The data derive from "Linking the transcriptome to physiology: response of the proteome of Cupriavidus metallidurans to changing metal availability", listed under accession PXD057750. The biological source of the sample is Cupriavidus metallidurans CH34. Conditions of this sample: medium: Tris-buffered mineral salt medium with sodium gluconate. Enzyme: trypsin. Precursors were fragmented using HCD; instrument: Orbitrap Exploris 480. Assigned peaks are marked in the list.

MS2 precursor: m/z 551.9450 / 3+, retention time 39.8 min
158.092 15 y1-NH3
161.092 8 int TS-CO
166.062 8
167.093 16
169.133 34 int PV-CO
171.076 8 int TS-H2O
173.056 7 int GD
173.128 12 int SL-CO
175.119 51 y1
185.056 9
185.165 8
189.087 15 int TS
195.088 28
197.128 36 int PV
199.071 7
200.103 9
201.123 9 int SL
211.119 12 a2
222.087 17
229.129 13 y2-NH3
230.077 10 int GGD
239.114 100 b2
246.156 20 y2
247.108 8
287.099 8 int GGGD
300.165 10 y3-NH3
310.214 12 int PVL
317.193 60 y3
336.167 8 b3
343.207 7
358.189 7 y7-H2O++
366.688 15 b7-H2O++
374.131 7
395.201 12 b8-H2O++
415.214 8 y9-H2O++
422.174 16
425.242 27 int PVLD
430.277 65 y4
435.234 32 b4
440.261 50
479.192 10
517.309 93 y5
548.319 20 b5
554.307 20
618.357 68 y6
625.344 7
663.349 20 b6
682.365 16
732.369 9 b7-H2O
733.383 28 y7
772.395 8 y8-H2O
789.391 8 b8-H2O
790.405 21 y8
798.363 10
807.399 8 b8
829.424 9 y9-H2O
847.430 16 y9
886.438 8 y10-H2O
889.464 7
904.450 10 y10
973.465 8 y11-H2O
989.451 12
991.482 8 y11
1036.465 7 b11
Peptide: THPVLDSGGGDTSLAAR
Reliability: very strong
Other candidates: none
Molecular formula: C68H112N22O26
Error: +0.8 ppm
Intensity explained: 78%
Cleavage: one end was not made by the enzyme
Residues whose order the peaks leave open: T1-H2